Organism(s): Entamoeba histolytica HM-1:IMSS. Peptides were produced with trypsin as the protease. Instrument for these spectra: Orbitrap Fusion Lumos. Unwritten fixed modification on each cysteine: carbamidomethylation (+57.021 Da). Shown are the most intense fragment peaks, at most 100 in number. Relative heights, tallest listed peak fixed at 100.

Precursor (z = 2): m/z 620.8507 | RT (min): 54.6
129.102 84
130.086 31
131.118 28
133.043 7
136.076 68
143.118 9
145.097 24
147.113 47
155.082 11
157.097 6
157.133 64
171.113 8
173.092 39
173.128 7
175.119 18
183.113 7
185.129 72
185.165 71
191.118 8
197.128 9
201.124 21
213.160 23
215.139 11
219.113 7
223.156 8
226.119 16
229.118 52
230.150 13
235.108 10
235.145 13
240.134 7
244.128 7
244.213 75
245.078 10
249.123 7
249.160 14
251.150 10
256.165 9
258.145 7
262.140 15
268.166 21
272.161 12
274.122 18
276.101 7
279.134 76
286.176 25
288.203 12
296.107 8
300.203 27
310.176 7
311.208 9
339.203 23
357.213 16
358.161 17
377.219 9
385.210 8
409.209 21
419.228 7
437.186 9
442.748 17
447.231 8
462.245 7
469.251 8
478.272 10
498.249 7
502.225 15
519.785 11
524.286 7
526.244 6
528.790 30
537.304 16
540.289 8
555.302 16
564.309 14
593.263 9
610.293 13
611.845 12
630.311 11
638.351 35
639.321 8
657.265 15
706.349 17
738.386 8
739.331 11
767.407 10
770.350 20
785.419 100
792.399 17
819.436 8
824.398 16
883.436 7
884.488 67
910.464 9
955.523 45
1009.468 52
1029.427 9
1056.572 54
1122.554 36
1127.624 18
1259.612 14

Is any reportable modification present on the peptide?
Negative.

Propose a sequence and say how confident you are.
#1 LATAVFTKFDK, 99%

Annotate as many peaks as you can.
785.419 = y6, 129.102 = y1-H2O, 185.129 = b2, 884.488 = y7, 157.133 = a2, 1056.572 = y9, 147.113 = y1, 955.523 = y8, 638.351 = y5, 130.086 = y1-NH3, 528.790 = y9 2+, 286.176 = b3, 339.203 = b4-H2O, 268.166 = b3-H2O, 409.209 = y3, 442.748 = y7 2+, 555.302 = y10-H2O 2+, 537.304 = y4, 357.213 = b4, 262.140 = y2, 564.309 = y10 2+, 272.161 = internal TAV, 611.845 = prec-H2O 2+, 519.785 = y9-H2O 2+, 767.407 = y6-H2O, 377.219 = internal FTK, 419.228 = internal TAVF, 524.286 = internal FTKF, 244.128 = y2-H2O
Another precursor seems to contribute: IVAGM(+15.99)LHLGNVEYSQGR [z=3] - 175.119 = y1, 213.160 = b2, 447.231 = y4, 610.293 = y5, 1009.468 = y9, 1122.554 = y10, 1259.612 = y11